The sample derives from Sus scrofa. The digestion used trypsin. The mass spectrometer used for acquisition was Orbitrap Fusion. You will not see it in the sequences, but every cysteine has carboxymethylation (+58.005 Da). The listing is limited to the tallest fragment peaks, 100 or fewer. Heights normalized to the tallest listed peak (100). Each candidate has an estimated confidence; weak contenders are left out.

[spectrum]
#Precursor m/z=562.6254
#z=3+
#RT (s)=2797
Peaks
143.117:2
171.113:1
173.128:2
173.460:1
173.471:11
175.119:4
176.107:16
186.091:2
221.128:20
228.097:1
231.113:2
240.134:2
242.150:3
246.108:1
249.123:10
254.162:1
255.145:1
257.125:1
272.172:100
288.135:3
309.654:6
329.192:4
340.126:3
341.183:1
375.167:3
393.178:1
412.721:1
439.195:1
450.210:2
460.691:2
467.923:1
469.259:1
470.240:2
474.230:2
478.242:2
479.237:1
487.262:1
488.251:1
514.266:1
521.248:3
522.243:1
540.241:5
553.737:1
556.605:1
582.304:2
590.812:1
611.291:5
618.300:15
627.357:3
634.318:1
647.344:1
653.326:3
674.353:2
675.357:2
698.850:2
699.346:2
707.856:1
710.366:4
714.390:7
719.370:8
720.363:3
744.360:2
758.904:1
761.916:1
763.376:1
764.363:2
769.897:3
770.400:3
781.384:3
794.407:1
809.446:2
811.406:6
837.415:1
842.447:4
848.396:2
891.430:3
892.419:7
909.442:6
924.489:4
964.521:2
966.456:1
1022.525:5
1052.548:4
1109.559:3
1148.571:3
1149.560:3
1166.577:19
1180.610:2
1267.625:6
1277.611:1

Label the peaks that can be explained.
175.119  y1
272.172  y2
474.230  y4
611.291  y5
710.366  y6
811.406  y7
924.489  y8
1052.548  y9
1180.610  y10
590.812  y10^2+
647.344  y11^2+
719.370  y13^2+
769.897  y14^2+
249.123  b2
393.178  b4
634.318  b6
707.856  b13^2+
254.162  y2-H2O
255.145  y2-NH3
582.304  y10-NH3^2+
231.113  b2-H2O
288.135  b3-H2O
375.167  b4-H2O
488.251  b5-H2O
744.360  b7-H2O
698.850  b13-H2O^2+
699.346  b13-NH3^2+
221.128  a2
228.097  int(TGS-H2O)
242.150  int(IQ)
246.108  int(TGS)
257.125  int(QQ)
340.126  int(HSD)
439.195  int(VHSD)
770.400  y14^2+ 13C

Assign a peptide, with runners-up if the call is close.
FTGSIQQLTVHSDPR 99%

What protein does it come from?
Collagen alpha-1(XV) chain (A0A480RME8), residues 214 to 228; the same sequence is also encoded elsewhere (other genes: 61).